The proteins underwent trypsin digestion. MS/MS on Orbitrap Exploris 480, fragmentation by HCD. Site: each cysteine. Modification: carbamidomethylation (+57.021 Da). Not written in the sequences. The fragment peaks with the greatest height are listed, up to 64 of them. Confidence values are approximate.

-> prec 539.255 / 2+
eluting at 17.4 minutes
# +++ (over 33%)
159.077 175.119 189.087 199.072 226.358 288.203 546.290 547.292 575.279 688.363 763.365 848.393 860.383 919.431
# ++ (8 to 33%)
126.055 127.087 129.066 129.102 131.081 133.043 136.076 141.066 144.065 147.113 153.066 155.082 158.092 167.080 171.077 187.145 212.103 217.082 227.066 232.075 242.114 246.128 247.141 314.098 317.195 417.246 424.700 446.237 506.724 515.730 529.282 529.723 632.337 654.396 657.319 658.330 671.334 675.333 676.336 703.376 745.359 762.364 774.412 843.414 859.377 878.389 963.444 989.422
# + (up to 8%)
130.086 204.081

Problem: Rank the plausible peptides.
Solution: ASACLEEAAR, 99%

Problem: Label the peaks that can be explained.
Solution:
  175.119 y1 +R
  317.195 y3 +AA
  446.237 y4 +E
  575.279 y5 +E
  688.363 y6 +L
  848.393 y7 +C
  424.700 y7++
  919.431 y8 +A
  159.077 b2 +AS
  158.092 y1-NH3
  671.334 y6-NH3
  141.066 b2-H2O
  212.103 b3-H2O
  131.081 a2
  133.043 Imm-C(cam)

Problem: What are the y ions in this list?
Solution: y1, y3, y4, y5, y6, y7 and y8.

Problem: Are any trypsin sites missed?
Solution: No, none.

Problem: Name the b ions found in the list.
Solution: b2.

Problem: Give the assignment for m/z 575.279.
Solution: The ion observed at m/z 575.279 is y5. It represents the last 5 residues (EEAAR), charge 1+.